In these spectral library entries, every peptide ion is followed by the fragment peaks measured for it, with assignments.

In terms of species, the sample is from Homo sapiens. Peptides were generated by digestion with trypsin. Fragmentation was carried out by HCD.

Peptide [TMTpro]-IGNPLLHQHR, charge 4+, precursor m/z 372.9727
* 195.656 100
* 305.215 96 [cleaved tag]
* 110.071 95 [imm. H]
* 175.119 85 [y1]
* 577.294 76 [y4]
* 475.321 74 [b2]
* 289.151 72 [y4^2]
* 183.149 68 [internal-PL-28]
* 418.300 67 [b1]
* 440.236 63 [y3]
* 690.377 61 [y5]
* 357.068 54
* 287.006 52
* 136.075 49
* 211.144 48 [internal-PL]
* 345.693 46 [y5^2]
* 450.761 46 [y7^2]
* 166.018 45
* 171.029 44
* 322.243 43
* 390.306 39 [a1]
* 312.178 39 [y2]
* 291.133 35
* 803.463 34 [y6]
* 589.364 29 [b3]
* 170.032 26
* 327.507 25
* 402.235 23 [y6^2]
* 172.072 20 [internal-GN]
* 257.144 19
* 451.321 19
* 300.842 18 [y7^3]
* 167.081 18
* 120.081 18
* 266.124 17 [internal-HQ]
* 271.632 16
* 211.616 15
* 321.831 15
* 285.009 15
* 632.343 14
Confidence: 99%